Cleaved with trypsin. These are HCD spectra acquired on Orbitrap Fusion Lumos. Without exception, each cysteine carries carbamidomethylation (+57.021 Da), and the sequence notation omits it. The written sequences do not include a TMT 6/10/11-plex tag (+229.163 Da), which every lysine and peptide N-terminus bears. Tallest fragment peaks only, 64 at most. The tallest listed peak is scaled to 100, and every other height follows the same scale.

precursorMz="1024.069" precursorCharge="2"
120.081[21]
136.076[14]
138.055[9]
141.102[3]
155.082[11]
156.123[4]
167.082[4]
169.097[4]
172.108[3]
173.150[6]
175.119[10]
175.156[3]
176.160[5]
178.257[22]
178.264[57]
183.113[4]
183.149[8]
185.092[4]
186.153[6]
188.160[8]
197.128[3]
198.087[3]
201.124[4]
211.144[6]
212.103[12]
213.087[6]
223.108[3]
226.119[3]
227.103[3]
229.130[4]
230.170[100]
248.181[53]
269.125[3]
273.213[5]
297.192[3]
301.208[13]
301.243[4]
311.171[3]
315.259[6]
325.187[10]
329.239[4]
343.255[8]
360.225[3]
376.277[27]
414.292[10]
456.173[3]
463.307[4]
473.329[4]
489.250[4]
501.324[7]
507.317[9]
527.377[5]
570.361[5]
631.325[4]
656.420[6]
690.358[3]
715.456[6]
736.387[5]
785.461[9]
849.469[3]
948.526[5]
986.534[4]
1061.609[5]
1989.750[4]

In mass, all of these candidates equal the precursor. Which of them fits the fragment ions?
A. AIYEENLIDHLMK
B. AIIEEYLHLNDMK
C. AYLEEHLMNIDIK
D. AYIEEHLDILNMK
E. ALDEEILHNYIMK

It is B, AIIEEYLHLNDMK.

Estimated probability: 99%
Assignments:
mz,ion
230.17,tag ion
376.28,y1
136.08,immonium Y
301.21,b1
414.29,b2
785.46,b5
507.32,y2
656.42,b4
948.53,b6
273.21,a1
1061.61,b7
527.38,b3
736.39,y4
986.53,y6
849.47,y5